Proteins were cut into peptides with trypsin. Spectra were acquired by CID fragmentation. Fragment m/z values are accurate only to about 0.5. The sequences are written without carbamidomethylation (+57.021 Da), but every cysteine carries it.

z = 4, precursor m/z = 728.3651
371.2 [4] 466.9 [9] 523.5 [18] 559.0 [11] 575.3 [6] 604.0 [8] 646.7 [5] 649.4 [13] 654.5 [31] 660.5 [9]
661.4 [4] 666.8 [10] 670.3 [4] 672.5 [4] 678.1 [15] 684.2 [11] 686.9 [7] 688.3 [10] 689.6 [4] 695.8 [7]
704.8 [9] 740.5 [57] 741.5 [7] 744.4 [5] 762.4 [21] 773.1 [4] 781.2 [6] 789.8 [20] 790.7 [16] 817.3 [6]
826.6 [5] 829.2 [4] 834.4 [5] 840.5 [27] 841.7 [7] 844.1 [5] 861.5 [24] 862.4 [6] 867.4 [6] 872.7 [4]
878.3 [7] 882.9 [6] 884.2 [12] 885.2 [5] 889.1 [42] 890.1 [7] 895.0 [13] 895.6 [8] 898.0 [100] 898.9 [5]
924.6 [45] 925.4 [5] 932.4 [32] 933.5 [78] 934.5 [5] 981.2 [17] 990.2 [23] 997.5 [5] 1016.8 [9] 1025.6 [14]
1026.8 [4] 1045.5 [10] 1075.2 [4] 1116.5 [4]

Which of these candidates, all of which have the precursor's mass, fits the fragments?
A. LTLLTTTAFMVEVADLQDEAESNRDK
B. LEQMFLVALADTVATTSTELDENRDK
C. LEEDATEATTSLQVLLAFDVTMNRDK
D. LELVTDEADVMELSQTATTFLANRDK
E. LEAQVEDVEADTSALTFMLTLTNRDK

Option B.

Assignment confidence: 0.99
Assignments: 371.2: b3, 466.9: b8^2, 523.5: b9^2, 559.0: b10^2, 604.0: y10^2, 649.4: b5, 654.5: y11^2 or y18-18^3, 660.5: y18^3, 684.2: y19^3, 704.8: y12^2, 740.5: y13^2, 744.4: b6-18, 762.4: b6, 789.8: y14^2, 840.5: y15^2, 861.5: b7, 862.4: b7 iso1, 889.1: y16-18^2 or y7, 898.0: y16^2, 924.6: y17-18^2, 932.4: b8, 933.5: y17^2, 990.2: y18^2, 1025.6: y19^2, 1045.5: b9, 1075.2: y20^2